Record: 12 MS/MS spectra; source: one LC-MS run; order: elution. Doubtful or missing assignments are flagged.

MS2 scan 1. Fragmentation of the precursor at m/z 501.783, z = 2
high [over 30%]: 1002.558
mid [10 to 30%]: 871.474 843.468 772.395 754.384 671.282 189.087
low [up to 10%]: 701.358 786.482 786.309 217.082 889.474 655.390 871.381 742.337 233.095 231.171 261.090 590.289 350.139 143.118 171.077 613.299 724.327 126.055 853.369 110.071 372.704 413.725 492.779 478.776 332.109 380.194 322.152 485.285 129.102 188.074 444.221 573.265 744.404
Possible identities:
1. SEAREKAVL [secure]
Peak identities: {"231.171": "y2", "786.482": "y7", "217.082": "b2", "444.221": "b4", "573.265": "b5", "701.358": "b6", "772.395": "b7", "754.384": "b7-H2O", "189.087": "a2", "744.404": "a7", "492.779": "p-H2O++", "1002.558": "p", "485.285": "int(AREK)"}

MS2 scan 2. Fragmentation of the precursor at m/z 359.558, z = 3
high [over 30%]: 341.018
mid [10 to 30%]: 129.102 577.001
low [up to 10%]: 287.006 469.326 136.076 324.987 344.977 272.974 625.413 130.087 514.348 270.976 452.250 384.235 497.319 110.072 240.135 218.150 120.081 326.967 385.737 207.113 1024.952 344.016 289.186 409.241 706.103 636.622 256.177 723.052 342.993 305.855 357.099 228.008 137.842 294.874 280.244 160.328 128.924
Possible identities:
1. RVQLKYAAK [probable]
Peak identities: {"218.150": "y2", "289.186": "y3", "452.250": "y4", "256.177": "b2", "384.235": "b3", "497.319": "b4", "625.413": "b5", "129.102": "y1-H2O", "130.087": "y1-NH3", "120.081": "b2-NH3++", "385.737": "b6-H2O++", "469.326": "a4", "136.076": "imm(Y)"}

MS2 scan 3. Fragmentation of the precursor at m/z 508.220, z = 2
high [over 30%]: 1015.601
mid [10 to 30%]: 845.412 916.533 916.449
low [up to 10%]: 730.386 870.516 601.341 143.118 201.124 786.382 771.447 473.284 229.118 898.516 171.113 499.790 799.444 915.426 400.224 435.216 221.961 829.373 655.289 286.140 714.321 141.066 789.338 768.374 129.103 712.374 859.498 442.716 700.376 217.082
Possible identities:
1. GEDESSAHAL [uncertain]
Peak identities: {"829.373": "y8"}
Probable co-eluting peptide: VADEQNRAL/2 at m/z 508.26, with b2 171.113, b3 286.140, y4 473.284, y5 601.341, y6 730.386, y7 845.412, y8 916.449

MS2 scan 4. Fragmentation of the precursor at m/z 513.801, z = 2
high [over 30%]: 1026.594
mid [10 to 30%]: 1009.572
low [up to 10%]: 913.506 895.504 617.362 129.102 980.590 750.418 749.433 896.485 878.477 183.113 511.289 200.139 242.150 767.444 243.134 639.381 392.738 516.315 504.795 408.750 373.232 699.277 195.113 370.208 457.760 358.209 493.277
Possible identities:
1. (pyro)-QVAKTKQQI [secure]
Peak identities: {"516.315": "y4", "617.362": "y5", "373.232": "y6++", "408.750": "y7++", "511.289": "b5", "639.381": "b6", "767.444": "b7", "895.504": "b8", "242.150": "y2-H2O", "243.134": "y2-NH3", "370.208": "y3-H2O", "493.277": "b5-H2O", "749.433": "b7-H2O", "750.418": "b7-NH3", "878.477": "b8-NH3", "183.113": "a2", "504.795": "p-H2O++", "1026.594": "p", "358.209": "int(TKQ)"}

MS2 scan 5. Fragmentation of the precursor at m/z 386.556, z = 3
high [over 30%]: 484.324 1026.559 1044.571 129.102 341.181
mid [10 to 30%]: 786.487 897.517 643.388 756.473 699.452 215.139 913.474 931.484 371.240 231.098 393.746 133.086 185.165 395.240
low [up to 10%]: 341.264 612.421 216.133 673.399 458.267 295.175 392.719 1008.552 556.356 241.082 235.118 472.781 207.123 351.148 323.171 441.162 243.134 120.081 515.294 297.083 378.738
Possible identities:
1. IEESSKPVRL [secure]
Peak identities: {"484.324": "y4", "612.421": "y5", "699.452": "y6", "786.487": "y7", "393.746": "y7++", "458.267": "y8++", "1044.571": "y9", "243.134": "b2", "1026.559": "b9", "897.517": "y8-H2O", "1008.552": "b9-H2O", "215.139": "a2", "216.133": "int(SK)"}

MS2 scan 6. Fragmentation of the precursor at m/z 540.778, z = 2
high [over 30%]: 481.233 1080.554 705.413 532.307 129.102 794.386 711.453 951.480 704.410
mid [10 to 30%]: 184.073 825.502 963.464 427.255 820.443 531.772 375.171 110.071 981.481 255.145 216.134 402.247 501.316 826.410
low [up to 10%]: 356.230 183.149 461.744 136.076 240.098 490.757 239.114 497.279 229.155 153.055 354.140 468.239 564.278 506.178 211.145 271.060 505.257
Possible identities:
1. ASKTQYFHV [secure]
Peak identities: {"255.145": "y2", "794.386": "y6", "461.744": "y7++", "505.257": "y8++", "826.410": "b7", "963.464": "b8", "531.772": "p-H2O++", "1080.554": "p", "110.071": "imm(H)", "136.076": "imm(Y)"}

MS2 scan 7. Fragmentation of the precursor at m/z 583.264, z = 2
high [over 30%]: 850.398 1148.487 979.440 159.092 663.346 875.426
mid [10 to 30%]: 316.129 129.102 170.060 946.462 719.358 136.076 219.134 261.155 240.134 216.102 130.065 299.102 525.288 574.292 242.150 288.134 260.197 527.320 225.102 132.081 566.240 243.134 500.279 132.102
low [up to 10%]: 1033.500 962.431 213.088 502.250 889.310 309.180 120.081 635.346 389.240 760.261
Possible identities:
1. WEMNSEEKL [secure]
Peak identities: {"132.102": "y1", "260.197": "y2", "389.240": "y3", "719.358": "y6", "850.398": "y7", "979.440": "y8", "316.129": "b2", "760.261": "b6-NH3", "889.310": "b7-NH3", "288.134": "a2", "159.092": "imm(W)"}

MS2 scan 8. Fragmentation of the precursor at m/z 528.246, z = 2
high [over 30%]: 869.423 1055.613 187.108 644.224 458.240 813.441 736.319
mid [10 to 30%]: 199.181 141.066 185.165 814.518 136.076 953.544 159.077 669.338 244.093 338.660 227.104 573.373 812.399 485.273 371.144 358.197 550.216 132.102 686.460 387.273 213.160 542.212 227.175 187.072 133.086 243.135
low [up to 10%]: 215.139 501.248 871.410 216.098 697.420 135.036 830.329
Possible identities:
1. GEGPDVHMTL [probable]
Peak identities: {"132.102": "y1", "501.248": "y4", "812.399": "y7", "869.423": "y8", "187.072": "b2", "244.093": "b3", "215.139": "y2-H2O", "159.077": "a2", "216.098": "a3"}

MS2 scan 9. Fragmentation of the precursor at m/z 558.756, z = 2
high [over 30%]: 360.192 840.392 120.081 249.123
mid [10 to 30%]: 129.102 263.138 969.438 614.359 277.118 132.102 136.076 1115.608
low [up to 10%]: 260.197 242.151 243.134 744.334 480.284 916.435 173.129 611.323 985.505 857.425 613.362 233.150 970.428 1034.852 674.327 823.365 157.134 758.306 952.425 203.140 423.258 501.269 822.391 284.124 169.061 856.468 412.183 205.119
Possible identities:
1. FENDMGYKL [secure]
Peak identities: {"132.102": "y1", "260.197": "y2", "423.258": "y3", "480.284": "y4", "611.323": "y5", "840.392": "y7", "969.438": "y8", "277.118": "b2", "823.365": "y7-NH3", "412.183": "y7-NH3++", "249.123": "a2", "120.081": "imm(F)", "136.076": "imm(Y)"}

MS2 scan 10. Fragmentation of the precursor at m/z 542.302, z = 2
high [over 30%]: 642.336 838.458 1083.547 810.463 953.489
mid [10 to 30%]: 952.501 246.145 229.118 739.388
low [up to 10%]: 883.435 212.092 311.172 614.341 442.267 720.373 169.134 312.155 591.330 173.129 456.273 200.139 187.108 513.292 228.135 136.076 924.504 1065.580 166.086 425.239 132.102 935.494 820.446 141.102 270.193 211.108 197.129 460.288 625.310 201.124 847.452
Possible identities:
1. RLWGEPVNL [secure]
Peak identities: {"132.102": "y1", "246.145": "y2", "442.267": "y4", "270.193": "b2", "456.273": "b3", "513.292": "b4", "642.336": "b5", "739.388": "b6", "838.458": "b7", "952.501": "b8", "228.135": "y2-H2O", "229.118": "y2-NH3", "425.239": "y4-NH3", "625.310": "b5-NH3", "820.446": "b7-H2O", "614.341": "a5", "810.463": "a7", "924.504": "a8", "169.134": "int(PV-CO)", "197.129": "int(PV)", "311.172": "int(PVN)"}
Probable co-eluting peptide: SLYEMVSRV/2 at m/z 542.28, with b2 201.124, y4 460.288, y5 591.330, y6 720.373, y7 883.435

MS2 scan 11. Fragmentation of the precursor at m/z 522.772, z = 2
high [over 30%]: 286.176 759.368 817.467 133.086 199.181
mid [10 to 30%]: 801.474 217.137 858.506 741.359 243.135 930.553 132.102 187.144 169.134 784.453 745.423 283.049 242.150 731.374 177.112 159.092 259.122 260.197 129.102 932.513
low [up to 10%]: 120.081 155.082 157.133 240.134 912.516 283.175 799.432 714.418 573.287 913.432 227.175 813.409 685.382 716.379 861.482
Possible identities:
1. KEDLSWPGL [probable]
Peak identities: {"132.102": "y1", "286.176": "y3", "573.287": "b5", "759.368": "b6", "240.134": "b2-H2O", "741.359": "b6-H2O", "731.374": "a6", "159.092": "imm(W)"}

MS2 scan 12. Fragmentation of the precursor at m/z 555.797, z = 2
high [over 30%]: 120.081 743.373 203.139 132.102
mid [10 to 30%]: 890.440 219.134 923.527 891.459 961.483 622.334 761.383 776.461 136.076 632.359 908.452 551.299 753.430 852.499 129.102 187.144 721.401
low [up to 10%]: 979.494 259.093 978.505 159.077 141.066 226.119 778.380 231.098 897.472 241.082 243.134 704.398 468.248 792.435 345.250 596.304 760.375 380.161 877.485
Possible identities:
1. EEVKQFFAL [secure]
Peak identities: {"132.102": "y1", "203.139": "y2", "753.430": "y6", "852.499": "y7", "259.093": "b2", "761.383": "b6", "908.452": "b7", "979.494": "b8", "241.082": "b2-H2O", "468.248": "b4-H2O", "596.304": "b5-H2O", "743.373": "b6-H2O", "890.440": "b7-H2O", "961.483": "b8-H2O", "231.098": "a2", "551.299": "int(KQFF)", "120.081": "imm(F)"}

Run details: Taxonomy: Homo sapiens. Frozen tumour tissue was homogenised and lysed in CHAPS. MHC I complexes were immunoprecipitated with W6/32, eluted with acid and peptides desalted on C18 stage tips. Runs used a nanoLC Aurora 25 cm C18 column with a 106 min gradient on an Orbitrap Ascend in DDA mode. Sample details: material: primary tumor tissue (colon); clinical group: colorectal adenocarcinoma; extract: HLA class I peptides (W6/32 immunoprecipitation). The peptides under study were measured in the absence of a protease digestion step. The spectra were recorded on Orbitrap Ascend.